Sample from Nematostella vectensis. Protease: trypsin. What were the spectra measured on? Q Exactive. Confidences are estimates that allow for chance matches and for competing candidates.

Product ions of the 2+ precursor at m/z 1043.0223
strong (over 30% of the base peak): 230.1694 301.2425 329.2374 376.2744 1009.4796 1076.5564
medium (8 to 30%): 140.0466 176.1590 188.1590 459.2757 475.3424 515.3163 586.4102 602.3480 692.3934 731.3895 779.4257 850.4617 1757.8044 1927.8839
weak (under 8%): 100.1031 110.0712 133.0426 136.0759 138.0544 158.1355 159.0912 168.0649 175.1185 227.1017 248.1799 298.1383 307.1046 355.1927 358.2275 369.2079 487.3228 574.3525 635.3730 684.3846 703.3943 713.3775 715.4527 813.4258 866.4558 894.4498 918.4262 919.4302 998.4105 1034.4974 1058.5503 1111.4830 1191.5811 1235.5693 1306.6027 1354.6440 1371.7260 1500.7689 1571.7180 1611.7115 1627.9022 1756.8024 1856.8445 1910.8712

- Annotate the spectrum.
  imm C(cam) (133.04), imm Y (136.08), imm W (159.09), internal PE (227.10), intact tag (230.17), internal PEA (298.14), a(1) (301.24), b(1) (329.24), y(1) (376.27), y(2) (475.34), a(2) (487.32), b(2) (515.32), a(3) (574.35), b(3) (602.35), y(3) (635.37), y(4) (692.39), a(4) (703.39), b(4)-H2O (713.38), b(4) (731.39), y(5) (779.43), y(6) (850.46), a(5) (866.46), b(5) (894.45), b(6) (1009.48), parent-NH3(2+) (1034.50), y(8)-H2O (1058.55), y(8) (1076.56), y(9) (1191.58), b(8) (1235.57), b(9) (1306.60), y(10) (1354.64), y(13) (1756.80)

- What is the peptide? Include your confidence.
  #1 (+229.16)-VWSEYDPEASGC(+57.02)VK(+229.16) - 99%

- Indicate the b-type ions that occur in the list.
  b1, b2, b3, b4, b5, b6, b8 and b9.